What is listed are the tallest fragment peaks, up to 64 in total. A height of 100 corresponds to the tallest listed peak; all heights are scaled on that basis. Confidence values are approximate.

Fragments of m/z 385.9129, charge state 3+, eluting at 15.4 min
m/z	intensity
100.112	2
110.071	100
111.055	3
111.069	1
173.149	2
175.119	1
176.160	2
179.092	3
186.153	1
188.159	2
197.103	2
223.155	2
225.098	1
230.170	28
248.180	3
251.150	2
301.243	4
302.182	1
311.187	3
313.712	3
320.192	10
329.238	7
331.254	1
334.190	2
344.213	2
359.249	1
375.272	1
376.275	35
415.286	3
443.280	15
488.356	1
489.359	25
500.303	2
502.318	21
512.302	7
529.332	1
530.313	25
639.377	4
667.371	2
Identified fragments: y1 +K(+229.16) (376.275); y2 +L (489.359); y3^2 +H (313.712); b1 +(+229.16)-V (329.238); b3 +GG (443.280); b4 +S (530.313); b5 +H (667.371); b5^2 (334.190); y1-NH3 (359.249); b4-H2O (512.302); a1 (301.243); a3 (415.286); a4 (502.318); a5 (639.377); internal SH-CO (197.103); internal HL-CO (223.155); internal SH (225.098); internal HL (251.150); imm(H) (110.071); intact tag (230.170)
ID: (+229.16)-VGGSHLK(+229.16) (prob. 0.98)
Molecular formula: C46[13C]8H92N12[15N]2O13 | Precursor mass error: -0.7 ppm | Intensity explained: 87% | Bonds covered: 5 of 6 | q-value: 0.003 | Protein: Collagen alpha-1(VI) chain (COL6A1, P12109) | Position in protein: 142-148 | Protein's organism: Homo sapiens | Precursor neutral mass: 1154.717 Da | Specificity: one end was not made by the enzyme | Stretches of unproven order: none

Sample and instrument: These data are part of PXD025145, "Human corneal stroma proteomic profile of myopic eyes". organism=Homo sapiens. Sample conditions: run type: fraction series; material: corneal stroma tissue (surgical lenticule); clinical group: myopia; tmt channels: low myopia (3 pools) and high myopia (3 pools); fraction: fraction 11. Digestion protease: trypsin. Acquisition: HCD on Q Exactive.